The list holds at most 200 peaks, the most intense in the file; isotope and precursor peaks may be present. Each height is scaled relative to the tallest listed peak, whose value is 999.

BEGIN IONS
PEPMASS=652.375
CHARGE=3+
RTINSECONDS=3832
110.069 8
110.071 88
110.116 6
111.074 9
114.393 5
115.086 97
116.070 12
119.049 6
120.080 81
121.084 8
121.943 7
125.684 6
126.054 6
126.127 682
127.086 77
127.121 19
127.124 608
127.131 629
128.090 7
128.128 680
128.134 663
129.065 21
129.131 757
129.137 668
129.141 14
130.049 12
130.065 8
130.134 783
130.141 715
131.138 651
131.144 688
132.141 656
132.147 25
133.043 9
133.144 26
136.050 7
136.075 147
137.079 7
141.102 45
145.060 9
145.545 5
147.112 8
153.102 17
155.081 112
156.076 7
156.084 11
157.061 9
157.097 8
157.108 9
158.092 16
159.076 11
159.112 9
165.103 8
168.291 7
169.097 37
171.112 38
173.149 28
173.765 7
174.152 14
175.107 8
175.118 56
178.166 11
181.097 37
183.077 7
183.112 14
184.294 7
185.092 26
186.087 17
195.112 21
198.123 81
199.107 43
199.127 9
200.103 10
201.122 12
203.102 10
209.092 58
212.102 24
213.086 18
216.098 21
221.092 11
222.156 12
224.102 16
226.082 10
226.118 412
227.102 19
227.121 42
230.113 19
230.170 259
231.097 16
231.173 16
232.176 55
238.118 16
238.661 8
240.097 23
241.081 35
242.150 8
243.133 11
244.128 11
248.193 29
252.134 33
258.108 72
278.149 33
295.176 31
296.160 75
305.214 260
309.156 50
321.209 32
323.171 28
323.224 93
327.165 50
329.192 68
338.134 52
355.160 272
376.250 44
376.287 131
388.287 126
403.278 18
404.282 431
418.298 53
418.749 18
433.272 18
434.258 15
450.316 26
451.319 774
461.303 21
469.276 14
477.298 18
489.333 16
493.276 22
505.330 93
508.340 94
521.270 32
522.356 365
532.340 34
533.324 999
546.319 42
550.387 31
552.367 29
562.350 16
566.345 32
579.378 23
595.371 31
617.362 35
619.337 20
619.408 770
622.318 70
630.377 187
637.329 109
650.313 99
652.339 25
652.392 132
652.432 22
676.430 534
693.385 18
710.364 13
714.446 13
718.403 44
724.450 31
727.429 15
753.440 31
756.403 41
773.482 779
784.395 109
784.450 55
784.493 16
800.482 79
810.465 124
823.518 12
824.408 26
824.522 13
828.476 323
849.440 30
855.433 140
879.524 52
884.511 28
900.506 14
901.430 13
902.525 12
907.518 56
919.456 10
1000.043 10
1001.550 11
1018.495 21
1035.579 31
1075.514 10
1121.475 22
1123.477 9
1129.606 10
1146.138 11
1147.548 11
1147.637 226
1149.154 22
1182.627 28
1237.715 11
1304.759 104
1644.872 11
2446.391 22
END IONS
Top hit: [TMTpro]-VEPPTPQEPGPAK[TMTpro]
Reliability: confident
Molecular formula: C76[13C]14H145N17[15N]4O26
Calculated monoisotopic mass: 1954.1021 Da
Explained intensity: 80%
Cleavages seen: 11 of 12
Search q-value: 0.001
Observed mass: 1954.103 Da
Order not shown by the fragments: P6-Q7
Peak annotations: 126.127 -> reporter | 127.086 -> int(PG-CO) | 127.121 -> reporter | 127.124 -> reporter | 127.131 -> reporter | 128.128 -> reporter | 128.134 -> reporter | 129.131 -> reporter | 129.137 -> reporter | 129.141 -> reporter | 130.134 -> reporter | 130.141 -> reporter | 131.138 -> reporter | 131.144 -> reporter | 132.141 -> reporter | 132.147 -> reporter | 133.144 -> reporter | 141.102 -> int(PA-CO) | 155.081 -> int(PG) | 156.084 -> int(PG) isotope | 169.097 -> int(PA) | 171.112 -> int(PT-CO) | 181.097 -> int(PT-H2O) | 195.112 -> int(PP) | 198.123 -> int(PQ-CO) | 199.107 -> int(PT) | 199.127 -> int(PQ-CO) isotope | 209.092 -> int(EP-H2O) | 226.118 -> int(PQ) | 227.102 -> int(EP) | 227.121 -> int(PQ) isotope | 230.113 -> int(QE-CO) | 240.097 -> int(QE-H2O) | 252.134 -> int(PGP) | 258.108 -> int(QE) | 278.149 -> int(PPT-H2O) | 296.160 -> int(PPT) | 305.214 -> whole tag | 309.156 -> int(TPQ-H2O) | 323.171 -> int(PGPA) | 327.165 -> int(TPQ) | 355.160 -> int(PQE) | 376.287 -> a1 | 404.282 -> b1 | 451.319 -> y1 | 505.330 -> a2 | 521.270 -> int(PPTPQ) | 522.356 -> y2 | 533.324 -> b2 | 619.408 -> y3 | 630.377 -> b3 | 650.313 -> int(PPTPQE) | 676.430 -> y4 | 727.429 -> b4 | 773.482 -> y5 | 800.482 -> a5 | 810.465 -> b5-H2O | 828.476 -> b5 | 884.511 -> y6-H2O | 902.525 -> y6 | 907.518 -> b6-H2O | 1035.579 -> b7-H2O | 1182.627 -> b8

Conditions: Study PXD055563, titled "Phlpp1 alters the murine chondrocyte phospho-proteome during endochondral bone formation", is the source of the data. The origin of the sample is Mus musculus. Experimental condition: material: chondrocytes; extract: total protein (unenriched); fraction: 11. The protein sample was treated with trypsin for digestion. Acquisition instrument: Orbitrap Fusion Lumos.